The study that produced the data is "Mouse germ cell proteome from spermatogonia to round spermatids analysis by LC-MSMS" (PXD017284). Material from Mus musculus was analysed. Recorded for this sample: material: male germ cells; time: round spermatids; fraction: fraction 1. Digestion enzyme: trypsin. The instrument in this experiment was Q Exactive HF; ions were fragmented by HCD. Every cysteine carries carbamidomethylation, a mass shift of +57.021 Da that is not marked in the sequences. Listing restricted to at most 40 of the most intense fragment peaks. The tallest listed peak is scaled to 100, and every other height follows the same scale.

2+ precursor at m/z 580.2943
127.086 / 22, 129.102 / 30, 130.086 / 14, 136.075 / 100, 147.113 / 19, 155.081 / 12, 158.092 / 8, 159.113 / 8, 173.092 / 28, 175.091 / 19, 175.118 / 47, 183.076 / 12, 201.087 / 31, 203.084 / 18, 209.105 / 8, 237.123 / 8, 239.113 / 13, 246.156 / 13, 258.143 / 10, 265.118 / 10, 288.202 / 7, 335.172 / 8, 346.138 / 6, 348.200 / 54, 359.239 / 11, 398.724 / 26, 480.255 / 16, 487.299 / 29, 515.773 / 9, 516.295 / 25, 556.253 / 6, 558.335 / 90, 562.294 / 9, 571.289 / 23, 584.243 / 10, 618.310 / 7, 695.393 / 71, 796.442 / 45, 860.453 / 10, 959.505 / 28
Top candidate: EAYTHAQIAR [almost certain]
Molecular formula: C50H78N16O16; Calculated monoisotopic mass: 1158.5782 Da; Precursor mass error: -3.6 ppm; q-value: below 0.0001; Organism: Mus musculus; Neutral mass: 1158.574 Da; Order not shown by the fragments: none
Annotated peaks:
127.086 / 22 [n/a], 129.102 / 30 [n/a], 130.086 / 14 [n/a], 136.075 / 100 [immonium Y], 147.113 / 19 [n/a], 155.081 / 12 [n/a], 158.092 / 8 [y1-NH3], 159.113 / 8 [n/a], 173.092 / 28 [a2], 175.091 / 19 [n/a], 175.118 / 47 [y1], 183.076 / 12 [b2-H2O], 201.087 / 31 [b2], 203.084 / 18 [n/a], 209.105 / 8 [int(HA)], 237.123 / 8 [int(YT-CO)], 239.113 / 13 [int(TH)], 246.156 / 13 [y2], 258.143 / 10 [n/a], 265.118 / 10 [int(YT)], 288.202 / 7 [n/a], 335.172 / 8 [n/a], 346.138 / 6 [b3-H2O], 348.200 / 54 [y6^2+], 359.239 / 11 [y3], 398.724 / 26 [y7^2+], 480.255 / 16 [y8^2+], 487.299 / 29 [y4], 515.773 / 9 [y9^2+], 516.295 / 25 [n/a], 556.253 / 6 [n/a], 558.335 / 90 [y5], 562.294 / 9 [n/a], 571.289 / 23 [p-H2O^2+], 584.243 / 10 [b5-H2O], 618.310 / 7 [n/a], 695.393 / 71 [y6], 796.442 / 45 [y7], 860.453 / 10 [n/a], 959.505 / 28 [y8]